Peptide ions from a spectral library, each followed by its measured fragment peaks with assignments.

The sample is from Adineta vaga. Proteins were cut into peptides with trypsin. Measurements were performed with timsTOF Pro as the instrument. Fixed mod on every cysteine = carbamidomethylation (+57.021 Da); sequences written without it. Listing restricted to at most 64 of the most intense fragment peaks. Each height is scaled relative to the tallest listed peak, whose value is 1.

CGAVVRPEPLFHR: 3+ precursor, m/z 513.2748
	1320.757	1.00 "y11"
	1150.652	0.99 "y9"
	689.895	0.75 "y12^2 isotope"
	689.392	0.67 "y12^2"
	669.373	0.33
	393.574	0.29
	482.273	0.26 "int VRPE"
	408.517	0.22
	526.289	0.21 "y8^2"
	896.482	0.19
	704.262	0.19
	599.812	0.18
	515.308	0.18
	625.254	0.17
	667.184	0.17
	895.482	0.17 "y7"
	491.201	0.16
	568.758	0.15
	484.300	0.15
	682.383	0.15
	545.298	0.14
	596.350	0.14
	681.811	0.14
	625.302	0.13
	315.150	0.13
	653.365	0.13
	272.070	0.12
	396.255	0.12
	608.847	0.11
	938.543	0.11
	567.813	0.11
	388.171	0.11 "b4"
	841.435	0.11
	312.179	0.11 "y2"
	714.190	0.10
	596.257	0.10
	669.396	0.10
	270.087	0.10
	937.357	0.09
	983.461	0.09
	625.369	0.09 "y10^2"
	629.173	0.09
	624.393	0.09
	748.256	0.09
	595.854	0.08
	548.768	0.08
	586.213	0.08
	627.387	0.08
	908.436	0.08
	482.315	0.08
	507.306	0.07
	581.351	0.07
	828.421	0.07
	837.288	0.07
	1019.438	0.07
	980.497	0.07
	681.343	0.07
	1116.594	0.07
	696.869	0.06
	896.342	0.06
	630.089	0.06
	510.456	0.05
	811.282	0.05
	1062.553	0.05 "b10-17"
Assignment confidence: 99%